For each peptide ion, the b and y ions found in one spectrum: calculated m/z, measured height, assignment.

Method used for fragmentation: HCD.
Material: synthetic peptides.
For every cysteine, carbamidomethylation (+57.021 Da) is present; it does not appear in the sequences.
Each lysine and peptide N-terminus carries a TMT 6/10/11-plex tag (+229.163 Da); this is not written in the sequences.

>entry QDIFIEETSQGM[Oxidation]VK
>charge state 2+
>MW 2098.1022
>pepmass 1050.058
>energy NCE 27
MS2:
(473.256, 999) [b2]
(376.276, 719) [y1]
(586.340, 549) [b3]
(733.408, 480) [b4]
(975.535, 450) [b6]
(846.492, 410) [b5]
(358.229, 300) [b1]
(679.401, 230) [y4]
(1104.578, 230) [b7]
(1253.625, 200) [y9]
(475.344, 190) [y2]
(995.539, 180) [y7]
(1124.582, 160) [y8]
(894.492, 130) [y6]
(1513.777, 130) [y11]
(1366.708, 110) [y10]
(1205.625, 80) [b8]
(1626.861, 80) [y12]
(807.460, 70) [y5]
(1420.716, 60) [b10]
(622.380, 50) [y3]

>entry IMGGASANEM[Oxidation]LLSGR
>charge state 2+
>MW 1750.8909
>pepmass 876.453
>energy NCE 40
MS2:
(343.254, 999) [b1]
(175.119, 539) [y1]
(659.375, 340) [b5]
(746.407, 290) [b6]
(931.487, 280) [b8]
(474.295, 260) [b2]
(1060.529, 250) [b9]
(817.444, 240) [b7]
(588.338, 220) [b4]
(545.341, 180) [y5]
(232.140, 140) [y2]
(432.257, 140) [y4]
(531.316, 140) [b3]
(319.172, 130) [y3]

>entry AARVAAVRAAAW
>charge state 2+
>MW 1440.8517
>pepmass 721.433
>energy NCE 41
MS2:
(205.097, 999) [y1]
(512.833, 730) [b8++]
(301.207, 634) [b1]
(276.134, 557) [y2]
(914.521, 461) [y9]
(583.870, 346) [b10++]
(528.346, 327) [b3]
(619.388, 327) [b11++]
(372.244, 307) [b2]
(815.452, 307) [y8]
(868.557, 269) [b7]
(548.351, 211) [b9++]
(385.248, 173) [b6++]
(769.488, 173) [b6]
(434.782, 154) [b7++]
(574.310, 96) [y5]
(744.415, 96) [y7]
(571.333, 77) [y11++]
(673.378, 77) [y6]
(535.815, 58) [y10++]
(627.414, 38) [b4]

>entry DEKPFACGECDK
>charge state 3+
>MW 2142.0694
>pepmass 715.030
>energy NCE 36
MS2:
(376.276, 999) [y1]
(1312.586, 619) [y9]
(837.397, 549) [y5]
(884.408, 529) [b11++]
(345.197, 509) [b1]
(538.313, 509) [b5++]
(997.428, 509) [y6]
(573.832, 490) [b6++]
(416.252, 480) [b3++]
(651.333, 470) [y3]
(1068.465, 390) [y7]
(474.240, 380) [b2]
(899.947, 370) [y11++]
(653.847, 350) [b7++]
(746.879, 310) [b9++]
(831.498, 270) [b3]
(835.426, 240) [y10++]
(491.303, 200) [y2]
(780.376, 170) [y4]
(464.779, 140) [b4++]
(826.894, 110) [b10++]
(1215.534, 100) [y8]
(1075.619, 90) [b5]
(1146.656, 90) [b6]
(656.797, 70) [y9++]
(499.218, 60) [y6++]
(1492.751, 40) [b9]
(326.170, 30) [y3++]